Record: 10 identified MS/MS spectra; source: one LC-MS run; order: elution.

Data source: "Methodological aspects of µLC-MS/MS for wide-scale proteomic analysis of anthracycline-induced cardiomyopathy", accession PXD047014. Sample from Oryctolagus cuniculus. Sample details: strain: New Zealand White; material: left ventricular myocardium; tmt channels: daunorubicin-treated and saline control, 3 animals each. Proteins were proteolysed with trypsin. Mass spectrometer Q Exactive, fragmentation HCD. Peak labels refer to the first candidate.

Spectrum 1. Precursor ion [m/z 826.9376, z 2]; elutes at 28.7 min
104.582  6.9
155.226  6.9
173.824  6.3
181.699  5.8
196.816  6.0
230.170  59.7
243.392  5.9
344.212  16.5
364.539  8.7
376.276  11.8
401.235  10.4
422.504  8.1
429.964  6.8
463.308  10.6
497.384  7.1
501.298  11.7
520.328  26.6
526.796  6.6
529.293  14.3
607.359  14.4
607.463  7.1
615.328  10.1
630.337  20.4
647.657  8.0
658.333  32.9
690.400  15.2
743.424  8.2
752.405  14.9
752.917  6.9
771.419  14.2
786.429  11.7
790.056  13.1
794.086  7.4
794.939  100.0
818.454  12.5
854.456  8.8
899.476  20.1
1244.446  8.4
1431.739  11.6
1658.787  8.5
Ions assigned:
376.276: y1 +K[TMT6plex]
463.308: y2 +S
520.328: y3 +G
607.359: y4 +S
344.212: b1 +[TMT6plex]-N
401.235: b2 +G
529.293: b3 +Q
658.333: b4 +E
771.419: b5 +I
899.476: b6 +Q
690.400: y5-CH4SO
818.454: y6-CH4SO
501.298: a3
630.337: a4
743.424: a5
794.939: prec-CH4SO 2+
230.170: cleaved tag
What it could be:
1. [TMT6plex]-NGQEIQM[Oxidation]SGSK[TMT6plex]: 99%
Precursor mass error: +0.1 ppm
Organism: Oryctolagus cuniculus
Order taken from the database: none

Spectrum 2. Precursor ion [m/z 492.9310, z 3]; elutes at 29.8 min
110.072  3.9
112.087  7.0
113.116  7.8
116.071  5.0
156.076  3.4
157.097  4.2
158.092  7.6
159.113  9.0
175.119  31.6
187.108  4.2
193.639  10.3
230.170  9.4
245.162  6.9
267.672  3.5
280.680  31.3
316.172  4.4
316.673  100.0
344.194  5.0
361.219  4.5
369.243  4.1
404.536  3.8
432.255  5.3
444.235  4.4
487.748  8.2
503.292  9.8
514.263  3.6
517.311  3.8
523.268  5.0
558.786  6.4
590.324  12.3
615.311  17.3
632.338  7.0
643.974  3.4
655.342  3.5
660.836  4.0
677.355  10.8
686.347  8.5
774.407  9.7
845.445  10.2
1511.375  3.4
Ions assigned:
175.119: y1 +R
361.219: y3 +SV
432.255: y4 +A
503.292: y5 +A
590.324: y6 +S
677.355: y7 +S
774.407: y8 +P
845.445: y9 +A
193.639: b1 2+ +[TMT6plex]-R
517.311: b2 +M
632.338: b3 +D
316.673: b3 2+
444.235: b6 2+ +APS
487.748: b7 2+ +S
523.268: b8 2+ +A
558.786: b9 2+ +A
158.092: y1-NH3
344.194: y3-NH3
615.311: b3-NH3
686.347: b4-NH3
514.263: b8-H2O 2+
159.113: internal-SV-CO
187.108: internal-SV
112.087: Imm-R-NH3
230.170: cleaved tag
What it could be:
1. [TMT6plex]-RMDAPSSAASVR: 99%
Precursor mass error: -0.4 ppm
Organism: Oryctolagus cuniculus
Order taken from the database: S10-V11

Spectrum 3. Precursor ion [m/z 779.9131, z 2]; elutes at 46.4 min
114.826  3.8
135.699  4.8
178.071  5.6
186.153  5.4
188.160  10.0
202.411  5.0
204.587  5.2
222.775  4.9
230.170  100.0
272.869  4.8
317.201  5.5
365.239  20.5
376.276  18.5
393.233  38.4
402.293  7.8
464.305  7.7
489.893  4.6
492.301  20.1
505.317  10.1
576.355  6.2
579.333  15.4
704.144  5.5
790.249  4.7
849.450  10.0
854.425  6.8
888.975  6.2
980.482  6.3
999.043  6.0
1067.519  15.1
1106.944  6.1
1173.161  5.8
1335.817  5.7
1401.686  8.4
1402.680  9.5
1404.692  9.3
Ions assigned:
376.276: y1 +K[TMT6plex]
505.317: y2 +E
576.355: y3 +A
849.450: y6 +GSE
980.482: y7 +M
1067.519: y8 +S
393.233: b1 +[TMT6plex]-Y
492.301: b2 +V
579.333: b3 +S
854.425: b6 +MGS
365.239: a1
464.305: a2
230.170: cleaved tag
What it could be:
1. [TMT6plex]-YVSMGSEAEK[TMT6plex]: 99%
Precursor mass error: +0.1 ppm
Organism: Oryctolagus cuniculus
Order taken from the database: G5-S6

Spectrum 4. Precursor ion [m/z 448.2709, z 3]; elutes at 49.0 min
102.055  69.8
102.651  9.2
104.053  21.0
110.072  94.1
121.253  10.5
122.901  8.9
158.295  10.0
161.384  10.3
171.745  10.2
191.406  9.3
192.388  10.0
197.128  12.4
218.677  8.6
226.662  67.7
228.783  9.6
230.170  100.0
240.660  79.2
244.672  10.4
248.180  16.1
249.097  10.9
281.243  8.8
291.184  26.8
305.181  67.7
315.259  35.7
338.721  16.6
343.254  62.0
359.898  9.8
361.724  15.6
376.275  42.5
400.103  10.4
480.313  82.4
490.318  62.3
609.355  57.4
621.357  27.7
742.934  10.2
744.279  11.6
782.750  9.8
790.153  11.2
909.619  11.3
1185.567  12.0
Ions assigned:
376.275: y1 +K[TMT6plex]
490.318: y2 +N
621.357: y3 +M
343.254: b1 +[TMT6plex]-I
480.313: b2 +H
240.660: b2 2+
609.355: b3 +E
305.181: b3 2+
361.724: b4 2+ +L
315.259: a1
102.055: Imm-E
104.053: Imm-M
110.072: Imm-H
230.170: cleaved tag
What it could be:
1. [TMT6plex]-IHELMNK[TMT6plex]: 99%
Precursor mass error: +4.8 ppm
Organism: Oryctolagus cuniculus
Order taken from the database: none

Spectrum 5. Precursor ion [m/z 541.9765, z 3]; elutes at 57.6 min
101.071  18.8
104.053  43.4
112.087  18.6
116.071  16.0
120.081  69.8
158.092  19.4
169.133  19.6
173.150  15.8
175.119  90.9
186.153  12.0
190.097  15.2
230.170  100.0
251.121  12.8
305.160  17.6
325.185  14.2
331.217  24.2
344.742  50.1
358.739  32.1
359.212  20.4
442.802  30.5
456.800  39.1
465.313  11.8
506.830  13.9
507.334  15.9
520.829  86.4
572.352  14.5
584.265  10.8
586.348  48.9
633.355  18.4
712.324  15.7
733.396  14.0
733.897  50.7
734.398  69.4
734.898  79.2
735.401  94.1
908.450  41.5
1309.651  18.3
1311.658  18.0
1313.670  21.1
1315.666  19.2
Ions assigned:
175.119: y1 +R
584.265: y4 +MMF
712.324: y5 +Q
908.450: y7 +PV
633.355: y8 2+ +K[TMT6plex]
359.212: b1 +[TMT6plex]-E
358.739: b2 2+ +K[TMT6plex]
456.800: b4 2+ +PV
520.829: b5 2+ +Q
586.348: b6 2+ +M
158.092: y1-NH3
305.160: y2-NH3
331.217: a1
325.185: internal-PVQ
101.071: Imm-Q
104.053: Imm-M
112.087: Imm-R-NH3
120.081: Imm-F
230.170: cleaved tag
What it could be:
1. [TMT6plex]-EK[TMT6plex]PVQMMFR: 99%
Precursor mass error: +2.1 ppm
Organism: Oryctolagus cuniculus
Order taken from the database: P3-V4, M7-F8

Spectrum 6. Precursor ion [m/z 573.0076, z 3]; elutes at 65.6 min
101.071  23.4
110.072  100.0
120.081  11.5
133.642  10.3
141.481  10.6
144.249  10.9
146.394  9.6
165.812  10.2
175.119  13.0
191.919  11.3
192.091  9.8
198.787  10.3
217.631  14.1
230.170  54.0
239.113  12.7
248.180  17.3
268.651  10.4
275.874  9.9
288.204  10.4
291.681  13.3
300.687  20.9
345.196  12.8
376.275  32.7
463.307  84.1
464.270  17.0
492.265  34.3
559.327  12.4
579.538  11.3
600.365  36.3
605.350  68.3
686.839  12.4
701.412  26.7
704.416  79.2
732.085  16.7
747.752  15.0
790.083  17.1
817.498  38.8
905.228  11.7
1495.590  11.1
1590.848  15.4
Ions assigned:
376.275: y1 +K[TMT6plex]
463.307: y2 +S
600.365: y3 +H
300.687: y3 2+
701.412: y4 +T
345.196: b1 +[TMT6plex]-D
492.265: b2 +F
605.350: b3 +L
704.416: b4 +V
817.498: b5 +L
291.681: y3-H2O 2+
464.270: a2
239.113: internal-TH
101.071: Imm-Q
110.072: Imm-H
120.081: Imm-F
230.170: cleaved tag
What it could be:
1. [TMT6plex]-DFLVLAQTHSK[TMT6plex]: 99%
Precursor mass error: +2.0 ppm
Organism: Oryctolagus cuniculus
Order taken from the database: A6-Q7

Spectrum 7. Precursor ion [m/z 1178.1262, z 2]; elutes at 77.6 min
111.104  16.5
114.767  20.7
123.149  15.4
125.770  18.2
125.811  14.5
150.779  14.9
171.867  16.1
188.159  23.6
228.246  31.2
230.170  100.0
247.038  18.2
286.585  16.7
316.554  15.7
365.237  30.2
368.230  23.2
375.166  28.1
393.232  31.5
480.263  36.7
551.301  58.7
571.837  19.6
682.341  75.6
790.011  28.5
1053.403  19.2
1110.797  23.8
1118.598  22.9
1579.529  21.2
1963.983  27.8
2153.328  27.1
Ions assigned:
1118.598: y9
393.232: b1 +[TMT6plex]-Y
480.263: b2 +S
551.301: b3 +A
682.341: b4 +M
368.230: y3-NH3
365.237: a1
375.166: internal-PYN
230.170: cleaved tag
What it could be:
1. [TMT6plex]-YSAMINQVTPYNYPVPLR: 90%
Precursor mass error: +3.5 ppm
Organism: Oryctolagus cuniculus
Order taken from the database: I5-T9, P10-R18

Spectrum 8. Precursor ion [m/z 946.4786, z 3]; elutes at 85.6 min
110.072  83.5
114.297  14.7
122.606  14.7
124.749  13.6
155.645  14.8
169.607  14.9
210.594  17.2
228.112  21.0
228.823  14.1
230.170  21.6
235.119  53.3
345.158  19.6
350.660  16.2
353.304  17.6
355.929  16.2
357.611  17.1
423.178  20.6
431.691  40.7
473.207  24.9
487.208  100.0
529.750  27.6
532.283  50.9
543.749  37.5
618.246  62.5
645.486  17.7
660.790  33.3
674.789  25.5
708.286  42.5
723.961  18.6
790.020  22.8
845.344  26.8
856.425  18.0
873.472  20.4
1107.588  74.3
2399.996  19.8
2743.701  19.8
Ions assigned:
532.283: y6
873.472: y9 +ILD
1107.588: y11 +PH
708.286: b4
845.344: b5 +H
423.178: b5 2+
487.208: b6 2+ +Q
543.749: b7 2+ +L
618.246: b8 2+ +C[Methylthio]
674.789: b9 2+ +I
235.119: internal-PH
110.072: Imm-H
230.170: cleaved tag
What it could be:
1. [TMT6plex]-AC[Methylthio]EEHQLC[Methylthio]IVAVLPHILDTGAAGR: 90%
Precursor mass error: +2.8 ppm
Organism: Oryctolagus cuniculus
Order taken from the database: A1-E4, V10-L13, P14-H15, I16-D18, T19-R24

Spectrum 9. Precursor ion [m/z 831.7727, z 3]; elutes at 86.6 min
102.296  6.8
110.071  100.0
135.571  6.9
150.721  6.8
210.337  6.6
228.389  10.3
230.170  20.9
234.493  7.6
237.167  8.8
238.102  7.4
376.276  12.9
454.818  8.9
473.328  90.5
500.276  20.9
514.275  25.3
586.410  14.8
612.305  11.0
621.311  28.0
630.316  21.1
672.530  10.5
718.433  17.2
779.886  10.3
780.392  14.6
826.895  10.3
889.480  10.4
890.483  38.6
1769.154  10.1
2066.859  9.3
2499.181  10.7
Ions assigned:
376.276: y1 +K[TMT6plex]
473.328: y2 +P
237.167: y2 2+
586.410: y3 +L
718.433: b4
890.483: b6 +GD
514.275: b7 2+ +H
630.316: b9 2+ +MT
779.886: b12 2+ +LAD
621.311: b9-H2O 2+
110.071: Imm-H
230.170: cleaved tag
780.392: b12 2+ isotope
What it could be:
1. [TMT6plex]-LFLDGDHMTLADC[Methylthio]SLLPK[TMT6plex]: 90%
Precursor mass error: +3.2 ppm
Organism: Oryctolagus cuniculus
Order taken from the database: L1-D4, G5-D6, M8-T9, L10-D12, C13-L15

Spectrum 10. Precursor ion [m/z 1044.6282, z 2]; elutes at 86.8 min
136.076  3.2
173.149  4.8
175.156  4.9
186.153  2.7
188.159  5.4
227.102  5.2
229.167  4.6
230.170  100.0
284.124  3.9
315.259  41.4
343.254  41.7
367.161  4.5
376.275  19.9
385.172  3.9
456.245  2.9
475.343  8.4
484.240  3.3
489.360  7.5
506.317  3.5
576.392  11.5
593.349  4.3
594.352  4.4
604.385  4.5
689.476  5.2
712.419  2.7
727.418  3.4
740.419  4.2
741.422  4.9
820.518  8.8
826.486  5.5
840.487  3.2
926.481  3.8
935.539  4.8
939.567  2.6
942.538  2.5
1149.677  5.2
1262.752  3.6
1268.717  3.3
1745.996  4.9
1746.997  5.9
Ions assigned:
376.275: y1 +K[TMT6plex]
475.343: y2 +V
576.392: y3 +T
689.476: y4 +L
820.518: y5 +M
935.539: y6 +D
1149.677: y8 +TL
1262.752: y9 +L
1745.996: y14
343.254: b1 +[TMT6plex]-I
727.418: b5
826.486: b6 +V
939.567: b7 +L
1268.717: b10 +TLD
315.259: a1
227.102: internal-PE
284.124: internal-PEG
385.172: internal-PEGT
484.240: internal-PEGTV
230.170: cleaved tag
1746.997: y14 isotope
What it could be:
1. [TMT6plex]-IPEGTVLTLDMLTVK[TMT6plex]: 99%
Precursor mass error: +4.8 ppm
Organism: Oryctolagus cuniculus
Order taken from the database: P2-T5, T8-L9